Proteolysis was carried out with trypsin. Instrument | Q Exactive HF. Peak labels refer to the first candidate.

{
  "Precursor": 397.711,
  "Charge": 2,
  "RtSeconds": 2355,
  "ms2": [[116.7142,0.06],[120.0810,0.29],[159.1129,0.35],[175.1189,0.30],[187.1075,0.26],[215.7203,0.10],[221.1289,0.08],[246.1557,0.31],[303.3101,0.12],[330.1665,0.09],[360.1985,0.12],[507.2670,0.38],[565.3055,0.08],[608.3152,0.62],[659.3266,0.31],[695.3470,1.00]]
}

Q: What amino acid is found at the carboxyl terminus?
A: Arginine, R.

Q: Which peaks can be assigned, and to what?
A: 175.1189 y1 +R; 246.1557 y2 +A; 360.1985 y3 +N; 507.2670 y4 +F; 608.3152 y5 +T; 695.3470 y6 +S; 187.1075 b2 +VS; 159.1129 a2; 120.0810 imm(F)

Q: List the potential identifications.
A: VSTFNAR
Estimated probability: 0.99

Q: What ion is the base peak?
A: mz=695.3470; ion=y6; description=the last 6 residues (STFNAR), charge 1+

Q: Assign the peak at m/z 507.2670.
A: The peak at m/z 507.2670 is assigned to y4, which represents the last 4 residues (FNAR), charge 1+.